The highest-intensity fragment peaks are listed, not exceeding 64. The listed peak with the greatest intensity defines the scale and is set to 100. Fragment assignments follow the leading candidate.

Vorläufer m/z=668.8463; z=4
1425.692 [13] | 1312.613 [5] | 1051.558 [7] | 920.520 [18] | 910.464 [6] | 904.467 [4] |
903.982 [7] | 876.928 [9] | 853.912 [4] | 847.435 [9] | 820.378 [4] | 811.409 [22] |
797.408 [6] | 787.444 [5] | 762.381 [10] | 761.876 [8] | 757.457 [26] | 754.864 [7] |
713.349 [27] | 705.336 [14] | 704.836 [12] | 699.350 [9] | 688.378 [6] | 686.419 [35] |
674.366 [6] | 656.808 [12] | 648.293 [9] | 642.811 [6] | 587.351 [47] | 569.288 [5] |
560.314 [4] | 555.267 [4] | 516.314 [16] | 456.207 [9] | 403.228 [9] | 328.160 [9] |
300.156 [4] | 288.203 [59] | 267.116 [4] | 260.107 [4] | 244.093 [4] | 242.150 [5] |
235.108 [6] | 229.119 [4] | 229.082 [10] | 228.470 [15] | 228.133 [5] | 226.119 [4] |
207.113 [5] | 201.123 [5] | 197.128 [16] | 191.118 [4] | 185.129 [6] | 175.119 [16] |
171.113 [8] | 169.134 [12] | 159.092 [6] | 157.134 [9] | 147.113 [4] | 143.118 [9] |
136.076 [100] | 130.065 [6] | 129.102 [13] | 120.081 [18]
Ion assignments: y1 = 175.119; y2 = 288.203; y3 = 403.228; y4 = 516.314; y5 = 587.351; y6 = 686.419; y7 = 757.457; y8 = 920.520; y9 = 1051.558; b5 = 555.267; b11 = 1312.613; b11^2 = 656.808; b12 = 1425.692; b12^2 = 713.349; b13^2 = 761.876; b14^2 = 811.409; b15^2 = 876.928; b11-NH3^2 = 648.293; b12-NH3^2 = 704.836; a2 = 191.118; int. AV-CO = 143.118; int. AL-CO = 157.134; int. PV-CO = 169.134; int. AV = 171.113; int. AL = 185.129; int. PV = 197.128; int. LD-CO = 201.123; int. YA-CO = 207.113; int. LD = 229.119; int. YA = 235.108; int. AVA = 242.150; int. EN = 244.093; int. ALD = 300.156; Imm-F = 120.081; Imm-Y = 136.076; Imm-W = 159.092; b12-NH3^2 M+1 = 705.336; b13^2 M+1 = 762.381
Plausible peptides:
1) AFQAHKEENWALPVMYAVALDLR, 99%
Chemical formula: C123H186N32O33S | Calculated monoisotopic mass: 2671.3581 Da | Explained intensity: 78% | Bonds covered: 13 of 22 | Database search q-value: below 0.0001 | Source protein: PCI domain-containing protein 2 (PCID2, Q5JVF3) | Position in protein: 94-116 | Observed mass: 2671.356 Da | Stretches of unproven order: A1-H5, K6-A11

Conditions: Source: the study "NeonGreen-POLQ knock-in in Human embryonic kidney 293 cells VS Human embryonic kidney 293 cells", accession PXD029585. The biological source of the sample is Homo sapiens. Digestion of the proteins employed trypsin. Instrument and fragmentation method: Orbitrap Exploris 480, HCD.